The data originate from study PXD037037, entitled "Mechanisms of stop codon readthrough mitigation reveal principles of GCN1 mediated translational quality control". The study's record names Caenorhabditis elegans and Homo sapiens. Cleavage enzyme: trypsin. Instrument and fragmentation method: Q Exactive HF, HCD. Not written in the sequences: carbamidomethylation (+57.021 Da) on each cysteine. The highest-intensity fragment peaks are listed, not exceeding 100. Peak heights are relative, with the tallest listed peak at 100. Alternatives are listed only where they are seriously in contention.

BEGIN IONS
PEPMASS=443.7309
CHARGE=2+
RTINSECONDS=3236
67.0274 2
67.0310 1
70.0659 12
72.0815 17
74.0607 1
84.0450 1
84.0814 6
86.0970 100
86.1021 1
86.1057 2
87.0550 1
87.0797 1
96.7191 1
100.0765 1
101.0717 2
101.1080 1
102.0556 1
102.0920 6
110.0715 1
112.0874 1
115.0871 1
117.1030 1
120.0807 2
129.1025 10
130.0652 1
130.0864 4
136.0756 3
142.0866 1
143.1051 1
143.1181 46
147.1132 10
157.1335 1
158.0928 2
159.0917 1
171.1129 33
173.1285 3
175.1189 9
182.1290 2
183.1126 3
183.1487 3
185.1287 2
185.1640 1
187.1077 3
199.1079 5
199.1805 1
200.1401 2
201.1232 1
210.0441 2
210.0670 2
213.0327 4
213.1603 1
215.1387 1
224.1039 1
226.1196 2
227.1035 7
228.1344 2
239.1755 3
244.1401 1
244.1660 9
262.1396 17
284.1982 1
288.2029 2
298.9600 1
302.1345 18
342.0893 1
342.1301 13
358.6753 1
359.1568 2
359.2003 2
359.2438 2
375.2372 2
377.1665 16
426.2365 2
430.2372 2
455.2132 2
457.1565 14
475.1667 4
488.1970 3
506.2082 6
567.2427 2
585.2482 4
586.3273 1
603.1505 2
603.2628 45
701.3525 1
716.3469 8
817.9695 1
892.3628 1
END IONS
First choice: GLLPEDDK
How sure: near certain
Modifications: none
Elemental formula: C38H63N9O15
Intensity explained: 74%
Bond coverage: 6 of 7
Measured neutral mass: 885.447 Da
Residues the ladder does not order: G1-L2
Peaks accounted for:
ion	m/z
imm. L/I	86.10
a2	143.12
y5	603.26
b2	171.11
y5(2+)	302.13
y2	262.14
y3	377.17
int PEDD	457.16
int PED	342.13
imm. P	70.07
y1	147.11
y1-H2O	129.10
y6	716.35
int PE	227.10
imm. K-NH3	84.08
y4	506.21
int PE-CO	199.11
y5-H2O	585.25
y1-NH3	130.09
y4-H2O	488.20
int LPED	455.21
y3-H2O	359.16
b3	284.20
y6(2+)	358.68
imm. E-H2O	84.05
imm. E	102.06
imm. K	101.11